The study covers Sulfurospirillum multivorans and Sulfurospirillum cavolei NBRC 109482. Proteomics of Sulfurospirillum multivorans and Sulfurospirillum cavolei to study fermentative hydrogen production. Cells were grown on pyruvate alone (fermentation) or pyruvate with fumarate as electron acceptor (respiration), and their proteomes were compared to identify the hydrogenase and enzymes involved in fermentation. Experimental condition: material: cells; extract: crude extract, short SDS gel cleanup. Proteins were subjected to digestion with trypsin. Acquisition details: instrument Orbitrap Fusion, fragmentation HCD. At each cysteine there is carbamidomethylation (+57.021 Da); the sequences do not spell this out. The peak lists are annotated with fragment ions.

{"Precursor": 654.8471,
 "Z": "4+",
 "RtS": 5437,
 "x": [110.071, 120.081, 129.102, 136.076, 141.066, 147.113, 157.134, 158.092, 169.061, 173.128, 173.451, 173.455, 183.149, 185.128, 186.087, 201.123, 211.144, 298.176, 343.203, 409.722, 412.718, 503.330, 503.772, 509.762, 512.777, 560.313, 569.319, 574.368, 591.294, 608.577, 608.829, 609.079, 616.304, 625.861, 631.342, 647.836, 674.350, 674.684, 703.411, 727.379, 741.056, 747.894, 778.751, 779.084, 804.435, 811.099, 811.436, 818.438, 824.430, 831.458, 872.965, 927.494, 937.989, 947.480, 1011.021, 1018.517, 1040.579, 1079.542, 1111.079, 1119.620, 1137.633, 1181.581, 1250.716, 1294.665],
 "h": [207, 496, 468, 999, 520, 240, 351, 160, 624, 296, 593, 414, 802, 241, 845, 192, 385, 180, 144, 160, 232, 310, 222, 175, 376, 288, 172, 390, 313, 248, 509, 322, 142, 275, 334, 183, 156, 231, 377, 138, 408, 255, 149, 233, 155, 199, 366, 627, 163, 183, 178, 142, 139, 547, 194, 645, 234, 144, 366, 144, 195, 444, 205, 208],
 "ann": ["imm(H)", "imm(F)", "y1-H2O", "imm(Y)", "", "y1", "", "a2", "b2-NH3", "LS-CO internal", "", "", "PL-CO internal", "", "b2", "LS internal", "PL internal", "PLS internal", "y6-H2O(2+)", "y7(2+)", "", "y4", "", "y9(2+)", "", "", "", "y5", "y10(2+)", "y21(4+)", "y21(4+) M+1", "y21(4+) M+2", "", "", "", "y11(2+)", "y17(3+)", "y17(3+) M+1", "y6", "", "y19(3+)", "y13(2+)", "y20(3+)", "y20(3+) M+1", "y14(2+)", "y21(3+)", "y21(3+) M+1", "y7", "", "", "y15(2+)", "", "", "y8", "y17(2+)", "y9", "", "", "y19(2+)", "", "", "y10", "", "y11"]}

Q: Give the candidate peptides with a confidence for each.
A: ANPLSLFEHLSILYAEDEASLRK
Reliability: 0.99
Alternatives: n/a